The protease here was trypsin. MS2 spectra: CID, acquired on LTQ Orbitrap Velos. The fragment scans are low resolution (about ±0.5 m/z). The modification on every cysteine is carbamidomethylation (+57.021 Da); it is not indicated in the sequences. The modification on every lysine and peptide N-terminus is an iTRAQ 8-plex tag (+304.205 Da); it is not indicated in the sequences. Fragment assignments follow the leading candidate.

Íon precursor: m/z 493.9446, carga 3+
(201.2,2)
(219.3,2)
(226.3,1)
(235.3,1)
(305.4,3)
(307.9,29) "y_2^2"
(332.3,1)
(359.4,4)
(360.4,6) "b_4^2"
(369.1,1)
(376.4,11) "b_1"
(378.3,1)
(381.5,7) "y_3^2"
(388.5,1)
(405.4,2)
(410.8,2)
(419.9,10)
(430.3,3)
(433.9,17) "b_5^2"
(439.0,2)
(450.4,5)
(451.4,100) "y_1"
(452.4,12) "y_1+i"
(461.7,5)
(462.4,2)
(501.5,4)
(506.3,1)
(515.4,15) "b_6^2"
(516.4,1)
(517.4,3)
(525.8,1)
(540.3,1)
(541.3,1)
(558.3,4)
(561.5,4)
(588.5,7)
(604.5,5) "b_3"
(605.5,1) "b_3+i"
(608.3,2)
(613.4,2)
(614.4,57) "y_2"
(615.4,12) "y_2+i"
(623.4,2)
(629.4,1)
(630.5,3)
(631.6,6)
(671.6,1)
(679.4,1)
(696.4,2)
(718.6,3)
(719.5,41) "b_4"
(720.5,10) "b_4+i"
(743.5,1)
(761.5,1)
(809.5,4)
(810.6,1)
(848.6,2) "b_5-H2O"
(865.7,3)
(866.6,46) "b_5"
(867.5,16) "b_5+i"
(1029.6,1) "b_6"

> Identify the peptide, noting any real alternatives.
{"ALDDFYK": "probable"}

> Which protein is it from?
Protein pelota homolog (Pelo, Q5XIP1, Rattus norvegicus), residues 277 to 283.

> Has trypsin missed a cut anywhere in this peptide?
Missed cleavages: none.

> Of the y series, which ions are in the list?
y1, y2 and y3.

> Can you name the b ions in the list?
b1, b3, b4, b5 and b6.